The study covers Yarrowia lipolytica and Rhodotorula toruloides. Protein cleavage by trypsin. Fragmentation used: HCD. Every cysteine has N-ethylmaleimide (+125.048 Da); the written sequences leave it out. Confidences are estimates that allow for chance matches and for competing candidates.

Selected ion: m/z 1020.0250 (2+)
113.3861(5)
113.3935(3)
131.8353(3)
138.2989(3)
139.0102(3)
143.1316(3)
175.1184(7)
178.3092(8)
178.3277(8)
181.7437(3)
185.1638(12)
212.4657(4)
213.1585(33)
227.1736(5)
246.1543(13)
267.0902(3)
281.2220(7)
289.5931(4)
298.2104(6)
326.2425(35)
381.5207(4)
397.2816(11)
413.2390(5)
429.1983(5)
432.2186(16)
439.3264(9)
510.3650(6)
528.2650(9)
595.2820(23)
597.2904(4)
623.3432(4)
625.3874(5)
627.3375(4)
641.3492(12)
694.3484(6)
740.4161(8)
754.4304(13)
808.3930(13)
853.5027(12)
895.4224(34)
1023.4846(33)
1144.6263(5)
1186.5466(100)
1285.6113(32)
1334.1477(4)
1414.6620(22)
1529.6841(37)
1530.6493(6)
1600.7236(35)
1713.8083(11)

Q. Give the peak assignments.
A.
175.1184  y1 +R
246.1543  y2 +A
432.2186  y4 +GE
595.2820  y5 +Y
694.3484  y6 +V
808.3930  y7 +N
895.4224  y8 +S
1023.4846  y9 +Q
1186.5466  y10 +Y
1285.6113  y11 +V
1414.6620  y12 +E
1529.6841  y13 +D
1600.7236  y14 +A
1713.8083  y15 +L
213.1585  b2 +LV
326.2425  b3 +L
439.3264  b4 +L
510.3650  b5 +A
625.3874  b6 +D
754.4304  b7 +E
853.5027  b8 +V
1144.6263  b10 +YQ
185.1638  a2
227.1736  int. LL
298.2104  int. LLA
397.2816  int. VLLA
413.2390  int. LLAD
429.1983  int. LADE

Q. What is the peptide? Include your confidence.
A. LVLLADEVYQSNVYGEAR
Certainty: very strong, 99%

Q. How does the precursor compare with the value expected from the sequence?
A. Calculation gives m/z 1020.0258, hence an error of -0.8 ppm.

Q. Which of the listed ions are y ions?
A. y1, y2, y4, y5, y6, y7, y8, y9, y10, y11, y12, y13, y14 and y15.

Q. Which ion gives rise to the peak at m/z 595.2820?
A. Peak m/z 595.2820 -> y5: the last 5 residues (YGEAR), charge 1+.

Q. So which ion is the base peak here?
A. m/z 1186.5466 = y10; the last 10 residues (YQSNVYGEAR), charge 1+.